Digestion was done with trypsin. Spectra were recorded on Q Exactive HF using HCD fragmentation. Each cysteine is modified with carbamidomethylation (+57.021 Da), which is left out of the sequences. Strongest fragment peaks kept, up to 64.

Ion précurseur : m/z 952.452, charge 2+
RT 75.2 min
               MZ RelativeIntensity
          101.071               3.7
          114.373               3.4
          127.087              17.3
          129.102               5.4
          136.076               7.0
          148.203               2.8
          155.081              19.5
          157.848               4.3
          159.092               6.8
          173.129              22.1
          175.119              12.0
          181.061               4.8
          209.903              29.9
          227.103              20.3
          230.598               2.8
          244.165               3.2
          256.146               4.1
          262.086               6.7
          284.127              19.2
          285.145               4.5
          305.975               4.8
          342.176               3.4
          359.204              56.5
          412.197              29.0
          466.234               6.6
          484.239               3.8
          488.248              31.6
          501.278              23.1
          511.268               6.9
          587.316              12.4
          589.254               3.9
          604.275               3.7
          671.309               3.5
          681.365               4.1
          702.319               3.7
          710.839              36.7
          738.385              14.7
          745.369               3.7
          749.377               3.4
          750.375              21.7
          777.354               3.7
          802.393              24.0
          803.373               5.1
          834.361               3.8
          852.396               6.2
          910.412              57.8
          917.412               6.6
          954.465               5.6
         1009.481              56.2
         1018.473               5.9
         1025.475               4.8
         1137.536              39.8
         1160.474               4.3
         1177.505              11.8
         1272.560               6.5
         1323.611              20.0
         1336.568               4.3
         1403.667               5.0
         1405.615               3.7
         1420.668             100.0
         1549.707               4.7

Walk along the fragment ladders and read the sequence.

The neutral mass of the precursor (m/z 952.452, 2+) is 1902.889 Da.

Reading from the C-terminal end, the y series starts at water plus a proton (19.018):
y1 175.119: +156.101 = R
y3 359.204: +184.085 = a gap (could be P + S, in either order)
y4 488.248: +129.044 = E
y5 587.316: +99.068 = V
y6 750.375: +163.059 = Y
y7 910.412: +160.037 = C(+57.02)
y8 1009.481: +99.069 = V
y9 1137.536: +128.055 = Q
y10 1323.611: +186.075 = W
y11 1420.668: +97.057 = P
y12 1549.707: +129.039 = E
Gap from the last y ion to MH+: 354.19 = a stretch of undetermined residues

Combined: <354.19>EPWQVCYVE<184.085>R. These steps give only the mass of each gap.

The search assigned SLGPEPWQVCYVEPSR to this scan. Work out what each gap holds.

The gap of 354.19 is SLGP, calculated 354.190.
The gap of 184.085 is PS, calculated 184.085.
Peptide mass: 1902.893 Da (calculated).

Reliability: 0.99
Annotation:
  175.12 y1
  359.20 y3
  488.25 y4
  587.32 y5
  750.38 y6
  910.41 y7
  1009.48 y8
  1137.54 y9
  1323.61 y10
  1420.67 y11
  710.84 y11^2+
  1549.71 y12
  852.40 y14^2+
  484.24 b5
  342.18 y3-NH3
  702.32 y11-NH3^2+
  466.23 b5-H2O
  173.13 a2
  127.09 int. GP-CO
  155.08 int. GP
  227.10 int. PE
  412.20 int. PWQ
  511.27 int. PWQV
  834.36 int. PWQVCY
  101.07 imm Q
  136.08 imm Y
  159.09 imm W